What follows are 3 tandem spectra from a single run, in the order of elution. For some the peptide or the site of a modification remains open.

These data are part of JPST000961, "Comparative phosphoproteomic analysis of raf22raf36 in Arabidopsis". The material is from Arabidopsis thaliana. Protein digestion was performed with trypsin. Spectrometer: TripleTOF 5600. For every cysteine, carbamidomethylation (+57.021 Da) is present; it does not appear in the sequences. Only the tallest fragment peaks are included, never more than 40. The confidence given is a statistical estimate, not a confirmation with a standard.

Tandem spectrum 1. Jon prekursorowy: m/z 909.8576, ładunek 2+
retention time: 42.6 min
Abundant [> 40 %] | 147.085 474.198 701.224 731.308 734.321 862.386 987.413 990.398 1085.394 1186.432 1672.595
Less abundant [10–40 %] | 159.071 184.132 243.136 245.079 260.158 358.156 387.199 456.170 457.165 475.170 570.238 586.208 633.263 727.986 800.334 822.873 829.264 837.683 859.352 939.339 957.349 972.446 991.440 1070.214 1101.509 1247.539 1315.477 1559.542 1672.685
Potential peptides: no confident match

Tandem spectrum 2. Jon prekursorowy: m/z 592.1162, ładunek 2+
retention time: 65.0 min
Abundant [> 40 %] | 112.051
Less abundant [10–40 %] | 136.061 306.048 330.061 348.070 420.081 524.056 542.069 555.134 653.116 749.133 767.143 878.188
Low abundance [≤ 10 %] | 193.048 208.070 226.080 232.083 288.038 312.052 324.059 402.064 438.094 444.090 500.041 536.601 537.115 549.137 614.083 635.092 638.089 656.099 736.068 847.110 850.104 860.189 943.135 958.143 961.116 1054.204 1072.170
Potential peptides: unassigned

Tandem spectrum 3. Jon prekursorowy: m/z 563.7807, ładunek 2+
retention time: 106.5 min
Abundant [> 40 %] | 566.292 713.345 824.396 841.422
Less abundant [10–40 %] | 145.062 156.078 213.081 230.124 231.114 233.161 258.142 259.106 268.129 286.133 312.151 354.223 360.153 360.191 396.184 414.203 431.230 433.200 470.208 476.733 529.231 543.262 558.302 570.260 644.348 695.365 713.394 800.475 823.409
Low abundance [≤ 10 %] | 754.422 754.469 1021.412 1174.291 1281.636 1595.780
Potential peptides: no peptide assigned